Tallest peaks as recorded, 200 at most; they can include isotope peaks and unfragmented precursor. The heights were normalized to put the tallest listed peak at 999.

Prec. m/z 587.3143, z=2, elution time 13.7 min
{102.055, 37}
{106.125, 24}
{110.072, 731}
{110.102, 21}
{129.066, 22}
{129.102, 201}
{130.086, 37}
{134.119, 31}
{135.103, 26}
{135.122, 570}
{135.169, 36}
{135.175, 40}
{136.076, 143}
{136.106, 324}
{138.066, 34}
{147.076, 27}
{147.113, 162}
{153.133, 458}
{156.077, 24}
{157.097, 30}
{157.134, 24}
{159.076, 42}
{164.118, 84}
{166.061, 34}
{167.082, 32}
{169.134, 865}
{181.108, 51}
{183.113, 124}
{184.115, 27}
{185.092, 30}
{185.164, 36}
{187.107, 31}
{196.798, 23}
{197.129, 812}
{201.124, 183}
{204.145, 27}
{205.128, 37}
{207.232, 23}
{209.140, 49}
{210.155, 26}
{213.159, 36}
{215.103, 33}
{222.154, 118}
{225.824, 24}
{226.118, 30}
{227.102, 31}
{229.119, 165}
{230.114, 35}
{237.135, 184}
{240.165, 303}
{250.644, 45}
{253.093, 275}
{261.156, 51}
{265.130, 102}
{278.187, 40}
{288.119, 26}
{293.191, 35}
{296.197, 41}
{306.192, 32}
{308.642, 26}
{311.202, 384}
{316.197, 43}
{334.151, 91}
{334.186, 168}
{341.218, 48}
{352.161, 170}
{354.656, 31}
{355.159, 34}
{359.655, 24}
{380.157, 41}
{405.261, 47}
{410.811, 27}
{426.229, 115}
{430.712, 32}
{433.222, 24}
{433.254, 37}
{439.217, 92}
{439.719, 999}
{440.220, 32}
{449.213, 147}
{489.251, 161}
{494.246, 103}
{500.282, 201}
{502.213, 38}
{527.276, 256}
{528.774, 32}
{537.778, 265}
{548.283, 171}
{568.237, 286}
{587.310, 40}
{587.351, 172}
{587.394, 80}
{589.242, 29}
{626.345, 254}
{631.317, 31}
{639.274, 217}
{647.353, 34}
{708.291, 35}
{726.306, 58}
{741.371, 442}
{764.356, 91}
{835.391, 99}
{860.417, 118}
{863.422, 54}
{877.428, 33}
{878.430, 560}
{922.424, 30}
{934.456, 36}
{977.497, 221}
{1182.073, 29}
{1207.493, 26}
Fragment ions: 153.13 -> y1 +K(+6.02); 240.17 -> y2 +S; 311.20 -> y3 +A; 426.23 -> y4 +D; 527.28 -> y5 +T; 626.35 -> y6 +V; 741.37 -> y7 +D; 878.43 -> y8 +H; 439.72 -> y8++; 977.50 -> y9 +V; 489.25 -> y9++; 537.78 -> y10++ +P; 197.13 -> b2 +VP; 296.20 -> b3 +V; 433.25 -> b4 +H; 548.28 -> b5 +D; 647.35 -> b6 +V; 863.42 -> b8 +TD; 934.46 -> b9 +A; 135.12 -> y1-H2O; 136.11 -> y1-NH3; 222.15 -> y2-H2O; 293.19 -> y3-H2O; 860.42 -> y8-H2O; 430.71 -> y8-H2O++; 528.77 -> y10-H2O++; 278.19 -> b3-H2O; 169.13 -> a2; 405.26 -> a4; 587.31 -> prec++; 159.08 -> internal AS; 183.11 -> internal VT-H2O; 187.11 -> internal DV-CO; 201.12 -> internal VT; 209.14 -> internal VH-CO; 215.10 -> internal DV; 237.14 -> internal VH; 253.09 -> internal HD; 288.12 -> internal TDA; 334.19 -> internal PVH; 352.16 -> internal VHD; 449.21 -> internal PVHD; 110.07 -> immonium H; 184.12 -> internal VT-H2O M+1; 440.22 -> y8++ M+1
Proposed peptide: VPVHDVTDASK(+6.02) (prob. 0.99)
Modifications: a heavy SILAC label on K11
Chemical formula: C44[13C]6H82N14O18
Calculated monoisotopic mass: 1172.6133 Da
Error: +0.7 ppm
Bond coverage: 10 of 10
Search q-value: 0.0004

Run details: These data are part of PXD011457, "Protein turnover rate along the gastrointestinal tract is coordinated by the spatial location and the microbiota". The sample material stems from Mus musculus. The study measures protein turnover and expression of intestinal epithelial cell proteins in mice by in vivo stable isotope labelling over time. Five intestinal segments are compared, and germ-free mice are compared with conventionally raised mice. Sample details: treatment: germ-free. enzyme=trypsin. Fragmentation mode: HCD.